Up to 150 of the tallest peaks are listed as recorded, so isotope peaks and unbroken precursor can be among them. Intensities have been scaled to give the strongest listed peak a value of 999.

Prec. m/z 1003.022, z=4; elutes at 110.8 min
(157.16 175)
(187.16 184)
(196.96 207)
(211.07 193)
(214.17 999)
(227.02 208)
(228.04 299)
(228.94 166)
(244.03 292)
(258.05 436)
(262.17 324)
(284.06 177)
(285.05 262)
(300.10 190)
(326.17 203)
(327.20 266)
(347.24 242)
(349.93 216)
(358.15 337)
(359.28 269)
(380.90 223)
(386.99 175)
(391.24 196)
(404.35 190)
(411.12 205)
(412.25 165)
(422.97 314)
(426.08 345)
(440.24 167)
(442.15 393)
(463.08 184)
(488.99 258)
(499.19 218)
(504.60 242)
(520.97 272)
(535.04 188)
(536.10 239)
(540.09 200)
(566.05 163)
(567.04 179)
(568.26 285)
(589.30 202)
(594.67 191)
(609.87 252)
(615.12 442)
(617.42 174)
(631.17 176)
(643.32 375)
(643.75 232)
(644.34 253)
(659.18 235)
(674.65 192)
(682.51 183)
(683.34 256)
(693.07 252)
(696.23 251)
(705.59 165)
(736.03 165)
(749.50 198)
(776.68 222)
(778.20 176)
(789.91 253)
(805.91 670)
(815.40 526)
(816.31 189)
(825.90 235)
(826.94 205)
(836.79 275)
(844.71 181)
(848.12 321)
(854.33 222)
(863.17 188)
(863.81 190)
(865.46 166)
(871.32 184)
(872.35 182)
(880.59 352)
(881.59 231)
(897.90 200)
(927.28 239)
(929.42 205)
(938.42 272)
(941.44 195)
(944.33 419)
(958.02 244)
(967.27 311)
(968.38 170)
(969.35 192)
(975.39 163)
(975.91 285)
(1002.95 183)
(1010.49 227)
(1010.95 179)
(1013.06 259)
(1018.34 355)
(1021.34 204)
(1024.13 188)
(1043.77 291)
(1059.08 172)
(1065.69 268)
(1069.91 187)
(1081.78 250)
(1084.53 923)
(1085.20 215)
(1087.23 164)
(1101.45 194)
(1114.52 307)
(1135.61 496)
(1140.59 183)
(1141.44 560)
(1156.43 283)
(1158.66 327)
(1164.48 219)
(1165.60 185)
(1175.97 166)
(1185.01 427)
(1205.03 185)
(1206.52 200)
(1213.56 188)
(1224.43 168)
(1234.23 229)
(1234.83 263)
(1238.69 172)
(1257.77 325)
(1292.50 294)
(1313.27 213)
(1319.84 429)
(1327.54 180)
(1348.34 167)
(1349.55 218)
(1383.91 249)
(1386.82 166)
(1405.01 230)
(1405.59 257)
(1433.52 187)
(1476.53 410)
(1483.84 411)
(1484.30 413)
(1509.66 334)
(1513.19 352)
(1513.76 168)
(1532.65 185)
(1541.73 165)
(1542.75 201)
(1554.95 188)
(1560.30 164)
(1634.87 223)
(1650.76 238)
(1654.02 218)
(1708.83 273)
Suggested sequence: AISNNEADAVTLDGGLVYE(cam)AGLKPNNLKPVVAEFHGTK, long shot, 15% or (cam)-AISNNEADAVTLDGGLVYEAGLKPNNLKPVVAEFHGTK, long shot, 10% or AISNNEADAVTLD(cam)GGLVYEAGLKPNNLKPVVAEFHGTK, long shot, 5% or anything else, likely, 70%
The site of the modification is ambiguous.
Labelled peaks, taking the likeliest candidate:
1084.53  y(10)
815.40  b(8)
1319.84  y(24)(2+)
1185.01  y(21)(2+)
442.15  y(4)
1513.19  y(28)(2+)
244.03  a(3)
1234.83  y(22)(2+)
1650.76  y(15)
1010.49  y(19)(2+)
589.30  y(5)
816.31  b(8) M+1
157.16  a(2)
1348.34  y(25)(2+)
1541.73  b(16)

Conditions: Proteins were cut into peptides with trypsin. The method of fragmentation was HCD. Expect fragment mass errors of up to 0.5 m/z.